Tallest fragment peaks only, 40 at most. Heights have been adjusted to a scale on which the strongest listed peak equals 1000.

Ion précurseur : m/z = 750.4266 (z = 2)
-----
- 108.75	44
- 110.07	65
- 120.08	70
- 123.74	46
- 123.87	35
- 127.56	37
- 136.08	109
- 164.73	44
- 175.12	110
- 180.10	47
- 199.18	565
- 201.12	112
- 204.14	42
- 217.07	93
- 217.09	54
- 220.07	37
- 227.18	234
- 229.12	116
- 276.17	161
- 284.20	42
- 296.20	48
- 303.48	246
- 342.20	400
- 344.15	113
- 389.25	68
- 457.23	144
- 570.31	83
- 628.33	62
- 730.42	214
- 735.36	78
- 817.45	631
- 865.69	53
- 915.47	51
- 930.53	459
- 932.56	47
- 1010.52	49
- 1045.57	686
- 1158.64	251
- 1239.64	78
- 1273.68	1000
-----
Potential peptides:
1. LIDLDLSNNLITR 0.99
Molecular formula: C65H114N18O22
Calculated mass: 1498.8355 Da
Precursor error: +2.1 ppm
Explained intensity: 79%
Order not shown by the fragments: N8-L10
Assigned peaks: 175.12: y(1), 199.18: a(2), 201.12: internal LS, 227.18: b(2), 229.12: internal ID, 276.17: y(2), 342.20: b(3), 344.15: internal DLD, 389.25: y(3), 457.23: internal IDLD, 570.31: b(5), 628.33: y(11)-H2O^2+, 730.42: y(6), 817.45: y(7), 930.53: y(8), 1045.57: y(9), 1158.64: y(10), 1273.68: y(11)

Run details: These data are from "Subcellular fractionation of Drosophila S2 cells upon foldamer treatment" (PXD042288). Sample organism: Drosophila melanogaster. Recorded for this sample: material: cultured cells; medium: Schneider's Drosophila medium; time: 48 h. Peptides were generated by digestion with trypsin. The spectra come from Q Exactive HF, and fragmentation was by HCD.